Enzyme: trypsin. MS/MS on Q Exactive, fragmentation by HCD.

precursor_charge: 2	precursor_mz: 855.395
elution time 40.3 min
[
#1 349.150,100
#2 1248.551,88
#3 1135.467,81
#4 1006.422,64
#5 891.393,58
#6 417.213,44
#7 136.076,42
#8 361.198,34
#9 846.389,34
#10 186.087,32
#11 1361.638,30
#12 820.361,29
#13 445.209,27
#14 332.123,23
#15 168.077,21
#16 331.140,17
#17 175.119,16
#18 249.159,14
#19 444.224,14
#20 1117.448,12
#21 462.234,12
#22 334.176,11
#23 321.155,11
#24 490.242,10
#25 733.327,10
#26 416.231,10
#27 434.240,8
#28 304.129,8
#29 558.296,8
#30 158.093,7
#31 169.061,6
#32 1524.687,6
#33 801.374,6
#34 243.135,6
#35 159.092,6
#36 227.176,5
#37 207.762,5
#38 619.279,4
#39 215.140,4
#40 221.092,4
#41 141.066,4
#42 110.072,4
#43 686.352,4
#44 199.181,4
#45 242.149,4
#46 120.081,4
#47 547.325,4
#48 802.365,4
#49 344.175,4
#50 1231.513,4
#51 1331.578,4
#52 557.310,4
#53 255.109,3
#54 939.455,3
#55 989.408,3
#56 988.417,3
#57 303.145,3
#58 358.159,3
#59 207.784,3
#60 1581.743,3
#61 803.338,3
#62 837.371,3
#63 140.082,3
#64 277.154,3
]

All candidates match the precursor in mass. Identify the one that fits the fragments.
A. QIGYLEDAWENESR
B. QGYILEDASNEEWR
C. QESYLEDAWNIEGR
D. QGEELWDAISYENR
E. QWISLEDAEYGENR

QGYILEDASNEEWR (B).

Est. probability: 0.99
Peak identities: 136.08 Y immonium | 158.09 a2+ | 159.09 W immonium | 168.08 b2-H2O+ | 169.06 b2-NH3+ | 175.12 y1+ | 186.09 b2+ | 199.18 int. IL-CO | 215.14 int. LE-CO | 221.09 int. GY | 227.18 int. IL | 243.14 int. LE | 249.16 int. YI-CO | 277.15 int. YI | 321.16 a3+ | 331.14 b3-H2O+ | 332.12 b3-NH3+ | 334.18 int. GYI | 344.18 y2-NH3+ | 349.15 b3+ | 358.16 int. LED | 361.20 y2+ | 434.24 a4+ | 444.22 b4-H2O+ | 445.21 b4-NH3+ | 462.23 b4+ | 490.24 y3+ | 557.31 b5-H2O+ | 558.30 b5-NH3+ | 619.28 y4+ | 686.35 b6-H2O+ | 733.33 y5+ | 801.37 b7-H2O+ | 802.37 b7-NH3+ | 803.34 y6-NH3+ | 820.36 y6+ | 846.39 precursor-H2O++ | 891.39 y7+ | 988.42 y8-H2O+ | 1006.42 y8+ | 1117.45 y9-H2O+ | 1135.47 y9+ | 1231.51 y10-NH3+ | 1248.55 y10+ | 1331.58 b12-H2O+ | 1361.64 y11+ | 1524.69 y12+